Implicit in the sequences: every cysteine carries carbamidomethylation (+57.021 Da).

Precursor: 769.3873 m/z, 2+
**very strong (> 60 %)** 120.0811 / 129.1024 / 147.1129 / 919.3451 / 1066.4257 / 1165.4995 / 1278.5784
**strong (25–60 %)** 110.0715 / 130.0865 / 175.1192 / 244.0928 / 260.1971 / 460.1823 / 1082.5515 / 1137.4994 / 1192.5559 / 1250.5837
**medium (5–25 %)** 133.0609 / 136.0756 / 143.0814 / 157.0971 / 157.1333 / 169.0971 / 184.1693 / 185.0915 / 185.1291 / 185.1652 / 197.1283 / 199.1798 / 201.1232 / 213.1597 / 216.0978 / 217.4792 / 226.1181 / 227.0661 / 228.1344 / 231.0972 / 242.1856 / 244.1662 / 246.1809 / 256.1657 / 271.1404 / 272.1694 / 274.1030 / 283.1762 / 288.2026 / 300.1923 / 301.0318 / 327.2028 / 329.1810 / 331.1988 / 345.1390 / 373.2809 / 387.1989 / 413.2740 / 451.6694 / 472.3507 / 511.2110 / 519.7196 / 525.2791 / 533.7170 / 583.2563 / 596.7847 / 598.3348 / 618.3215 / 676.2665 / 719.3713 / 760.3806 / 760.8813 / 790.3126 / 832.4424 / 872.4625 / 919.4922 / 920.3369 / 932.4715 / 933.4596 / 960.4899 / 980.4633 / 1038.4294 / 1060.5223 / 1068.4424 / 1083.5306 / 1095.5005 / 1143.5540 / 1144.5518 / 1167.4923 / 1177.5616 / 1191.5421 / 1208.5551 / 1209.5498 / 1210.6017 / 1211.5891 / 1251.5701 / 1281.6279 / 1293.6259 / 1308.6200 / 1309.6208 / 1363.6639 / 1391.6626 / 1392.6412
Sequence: RTECENEFVLIK (0.99)
Calculated mass: 1536.7606 Da | Precursor mass error: -0.4 ppm | Share of listed intensity explained: 51% | Bond coverage: 8 of 11 | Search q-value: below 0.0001 | Organism: Danio rerio | Precursor neutral mass: 1536.760 Da | Stretches of unproven order: R1-E3, C4-E5
Identified fragments: 120.0811 (immonium F), 129.1024 (y1-H2O), 130.0865 (y1-NH3), 147.1129 (y1), 185.1652 (internal-VL-CO), 213.1597 (internal-VL), 216.0978 (internal-EN-CO), 231.0972 (internal-TE), 242.1856 (y2-H2O), 244.0928 (internal-EN), 260.1971 (y2), 373.2809 (y3), 387.1989 (b3), 451.6694 (b7-NH3²⁺), 460.1823 (b7²⁺), 472.3507 (y4), 533.7170 (b8²⁺), 583.2563 (b9²⁺), 676.2665 (b5), 760.3806 (parent-H2O²⁺), 760.8813 (parent-NH3²⁺), 790.3126 (b6), 1038.4294 (a8), 1066.4257 (b8), 1137.4994 (a9), 1165.4995 (b9), 1250.5837 (a10), 1278.5784 (b10), 1363.6639 (y11-H2O), 1391.6626 (b11)

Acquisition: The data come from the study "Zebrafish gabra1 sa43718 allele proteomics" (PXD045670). Species: Danio rerio. TCA precipitation, PreOmics iST tryptic digestion, C18 nanoLC (180 min gradient), Q Exactive Plus DDA top10 positive mode, label-free spectral counts. Sample details: material: whole brain homogenate. The protease here was trypsin.